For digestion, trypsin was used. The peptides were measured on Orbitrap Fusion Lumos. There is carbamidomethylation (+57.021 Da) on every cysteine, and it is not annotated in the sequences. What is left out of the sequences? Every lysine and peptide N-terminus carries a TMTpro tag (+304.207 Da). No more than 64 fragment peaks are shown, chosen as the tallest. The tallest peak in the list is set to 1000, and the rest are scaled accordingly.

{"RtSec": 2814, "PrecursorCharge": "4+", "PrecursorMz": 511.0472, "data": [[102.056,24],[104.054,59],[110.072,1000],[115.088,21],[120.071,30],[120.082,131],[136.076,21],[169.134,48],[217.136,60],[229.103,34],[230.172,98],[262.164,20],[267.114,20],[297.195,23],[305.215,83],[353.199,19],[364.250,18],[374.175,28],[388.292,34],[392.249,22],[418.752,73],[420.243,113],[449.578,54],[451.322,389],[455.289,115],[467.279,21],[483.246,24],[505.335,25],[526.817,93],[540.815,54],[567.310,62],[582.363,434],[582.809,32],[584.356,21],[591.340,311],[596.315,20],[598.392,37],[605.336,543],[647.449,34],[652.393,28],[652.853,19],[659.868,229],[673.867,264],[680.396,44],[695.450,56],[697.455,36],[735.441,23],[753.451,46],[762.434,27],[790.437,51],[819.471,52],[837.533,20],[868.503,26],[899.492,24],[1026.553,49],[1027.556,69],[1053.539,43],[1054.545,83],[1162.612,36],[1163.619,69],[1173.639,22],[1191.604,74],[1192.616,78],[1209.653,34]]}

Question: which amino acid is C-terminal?
Lysine (K)

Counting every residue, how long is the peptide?
11 amino acid residues.

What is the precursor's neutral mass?
The neutral mass is 2040.160 Da, from (m/z − 1.00728) × 4.

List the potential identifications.
DFLRPFEHIMK (99%)

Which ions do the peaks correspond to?
imm(H) at 110.072, b7^2+ at 605.336, y2 at 582.363, y1 at 451.322, b8^2+ at 673.867, imm(F) at 120.082, b1 at 420.243, cleaved tag at 305.215, b4^2+ at 418.752, b2 at 567.310, imm(M) at 104.054, y3 at 695.450, b6^2+ at 540.815, b8^3+ at 449.578, b4-17 at 819.471, b3 at 680.396, b7 at 1209.653, internal-PFE at 374.175, imm(E) at 102.056, a1 at 392.249, b5^2+ at 467.279

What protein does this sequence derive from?
Brefeldin A-inhibited guanine nucleotide-exchange protein 1 (Arfgef1, G3X9K3), residues 1232 to 1242; number of other genes with the same peptide: 1.

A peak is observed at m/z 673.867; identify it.
The annotation at m/z 673.867 is b8^2+, which stands for the first 8 residues (DFLRPFEH), charge 2+.

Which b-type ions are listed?
b1, b2, b3, b4, b5, b6, b7 and b8.